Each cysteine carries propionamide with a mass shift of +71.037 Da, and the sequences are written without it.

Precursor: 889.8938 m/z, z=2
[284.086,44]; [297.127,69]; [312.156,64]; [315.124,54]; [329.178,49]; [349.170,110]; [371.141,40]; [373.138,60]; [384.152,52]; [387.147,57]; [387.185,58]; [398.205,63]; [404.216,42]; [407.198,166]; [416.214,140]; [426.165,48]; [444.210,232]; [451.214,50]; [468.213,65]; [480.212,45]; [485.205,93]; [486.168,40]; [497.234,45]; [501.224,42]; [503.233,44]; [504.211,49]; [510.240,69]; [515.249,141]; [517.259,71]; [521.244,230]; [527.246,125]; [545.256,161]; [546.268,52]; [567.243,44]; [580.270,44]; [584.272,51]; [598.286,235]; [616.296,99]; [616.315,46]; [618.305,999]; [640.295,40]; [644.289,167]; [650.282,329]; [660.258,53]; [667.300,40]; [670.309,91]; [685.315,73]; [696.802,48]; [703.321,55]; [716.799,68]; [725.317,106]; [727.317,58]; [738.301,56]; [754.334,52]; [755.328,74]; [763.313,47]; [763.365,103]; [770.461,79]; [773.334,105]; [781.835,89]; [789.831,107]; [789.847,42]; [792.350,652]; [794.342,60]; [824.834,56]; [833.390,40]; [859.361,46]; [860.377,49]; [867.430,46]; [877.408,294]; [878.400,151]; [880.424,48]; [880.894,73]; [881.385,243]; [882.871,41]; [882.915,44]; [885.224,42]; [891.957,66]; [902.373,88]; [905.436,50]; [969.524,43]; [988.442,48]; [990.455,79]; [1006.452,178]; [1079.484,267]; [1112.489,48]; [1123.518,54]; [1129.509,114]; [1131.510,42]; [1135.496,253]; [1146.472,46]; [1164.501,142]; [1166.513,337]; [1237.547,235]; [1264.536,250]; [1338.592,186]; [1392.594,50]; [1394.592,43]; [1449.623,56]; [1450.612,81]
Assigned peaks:
b3-H2O 312.156
internal EEN 373.138
b4 387.185
y3 407.198
b5-H2O 497.234
y4-H2O 503.233
y4-NH3 504.211
b5 515.249
y4 521.244
a6 616.296
b6 644.289
y5 650.282
y11++ 696.802
y12-NH3++ 716.799
y12++ 725.317
b7-H2O 755.328
y6 763.365
b7 773.334
y13++ 789.831
y14-NH3++ 824.834
y7-NH3 860.377
y7 877.408
precursor-H2O++ 880.894
precursor-NH3++ 881.385
b8 902.373
y8-H2O 988.442
y8 1006.452
b10-NH3 1112.489
b10 1129.509
y9 1135.496
y10 1264.536
y11 1392.594
y12 1449.623
Best match: LSEGQEEENLENEMK, 0.99
Modifications: none
Molecular formula: C71H115N19O32S
Monoisotopic mass: 1777.7676 Da
Share of listed intensity explained: 36%
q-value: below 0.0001
Protein: Rab GTPase-binding effector protein 1 (RABEP1, Q15276)
Protein positions: 161-175
Order not fixed by the main ion series: L1-S2, E13-K15

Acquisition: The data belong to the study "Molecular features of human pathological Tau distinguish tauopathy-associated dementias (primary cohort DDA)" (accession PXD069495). The biological material was derived from Homo sapiens. Sample details: material: cerebral cortex; clinical group: chronic traumatic encephalopathy; extract: sarkosyl-insoluble fraction. The protease here was trypsin. The peptides were measured on timsTOF Pro.